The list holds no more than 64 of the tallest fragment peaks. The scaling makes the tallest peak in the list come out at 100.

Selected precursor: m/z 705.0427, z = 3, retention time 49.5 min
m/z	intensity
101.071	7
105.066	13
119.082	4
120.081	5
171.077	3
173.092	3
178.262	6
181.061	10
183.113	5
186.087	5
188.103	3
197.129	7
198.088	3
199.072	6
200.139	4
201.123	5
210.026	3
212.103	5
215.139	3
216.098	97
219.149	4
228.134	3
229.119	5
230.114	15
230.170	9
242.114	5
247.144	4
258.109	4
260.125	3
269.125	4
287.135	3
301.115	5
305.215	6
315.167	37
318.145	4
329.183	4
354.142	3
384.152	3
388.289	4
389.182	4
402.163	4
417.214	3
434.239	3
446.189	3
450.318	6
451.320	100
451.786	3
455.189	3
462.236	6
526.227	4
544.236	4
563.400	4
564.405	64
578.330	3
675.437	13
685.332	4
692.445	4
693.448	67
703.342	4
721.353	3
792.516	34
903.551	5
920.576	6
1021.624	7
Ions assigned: 451.320 = y1 | 564.405 = y2 | 693.448 = y3 | 792.516 = y4 | 920.576 = y5 | 1021.624 = y6 | 216.098 = b2 | 315.167 = b3 | 462.236 = b4 | 721.353 = b7 | 675.437 = y3-H2O | 903.551 = y5-NH3 | 451.786 = y5-H2O 2+ | 198.088 = b2-H2O | 199.072 = b2-NH3 | 703.342 = b7-H2O | 188.103 = a2 | 434.239 = a4 | 173.092 = internal-TA | 186.087 = internal-GQ | 200.139 = internal-QV-CO | 201.123 = internal-VE-CO | 212.103 = internal-QT-H2O | 219.149 = internal-VF-CO | 228.134 = internal-QV | 229.119 = internal-VE | 230.114 = internal-QT | 242.114 = internal-STA-H2O | 247.144 = internal-VF | 258.109 = internal-AAD | 260.125 = internal-STA | 269.125 = internal-GQT-H2O | 287.135 = internal-GQT | 301.115 = internal-DGQ | 329.183 = internal-TQV | 402.163 = internal-DGQT | 101.071 = imm. Q | 120.081 = imm. F | 305.215 = intact tag
Putative peptide: SQVFSTAADGQTQVEIK[TMTpro]
Reliability: 99%
Calculated mass: 2112.1024 Da; Matched intensity: 83%; Backbone bonds with an ion: 10 of 16; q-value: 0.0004; Protein: Stress-70 protein, mitochondrial (Hspa9, P38647); Residues: 469-485; Organism: Mus musculus; Order not shown by the fragments: S1-Q2, S5-A7, A8-Q11

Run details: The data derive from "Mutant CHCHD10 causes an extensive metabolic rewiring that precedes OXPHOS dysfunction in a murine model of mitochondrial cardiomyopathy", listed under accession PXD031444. Source species: Mus musculus. Sample conditions: material: heart. Proteins were proteolysed with trypsin. Spectra from Orbitrap Fusion Lumos, fragmentation method HCD.